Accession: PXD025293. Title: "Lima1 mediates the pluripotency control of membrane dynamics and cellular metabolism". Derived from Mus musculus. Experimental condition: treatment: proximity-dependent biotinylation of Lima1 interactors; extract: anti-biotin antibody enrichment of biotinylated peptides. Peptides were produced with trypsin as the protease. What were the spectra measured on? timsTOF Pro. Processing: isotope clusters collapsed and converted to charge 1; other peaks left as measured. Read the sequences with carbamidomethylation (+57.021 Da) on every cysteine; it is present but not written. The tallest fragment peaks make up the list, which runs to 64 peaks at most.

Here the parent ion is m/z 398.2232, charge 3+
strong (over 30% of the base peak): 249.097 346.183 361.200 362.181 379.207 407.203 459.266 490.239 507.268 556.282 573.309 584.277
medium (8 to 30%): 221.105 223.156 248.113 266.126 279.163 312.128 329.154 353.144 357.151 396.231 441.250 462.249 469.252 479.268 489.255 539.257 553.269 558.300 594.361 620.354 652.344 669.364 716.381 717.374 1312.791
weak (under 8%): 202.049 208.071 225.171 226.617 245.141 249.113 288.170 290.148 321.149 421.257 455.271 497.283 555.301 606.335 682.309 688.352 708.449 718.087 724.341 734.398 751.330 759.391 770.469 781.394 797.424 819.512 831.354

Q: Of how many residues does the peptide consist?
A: The peptide has 10 residues.

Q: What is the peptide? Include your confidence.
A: QHIQINLNGR
Est. probability: 0.99

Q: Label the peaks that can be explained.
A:
346.183	y3
459.266	y4
573.309	y5
266.126	b2
379.207	b3
507.268	b4
620.354	b5
734.398	b6
329.154	y3-NH3
556.282	y5-NH3
669.364	y6-NH3
797.424	y7-NH3
248.113	b2-H2O
249.097	b2-NH3
361.200	b3-H2O
362.181	b3-NH3
489.255	b4-H2O
490.239	b4-NH3
716.381	b6-H2O
717.374	b6-NH3

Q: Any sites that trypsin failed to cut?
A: Count: 0.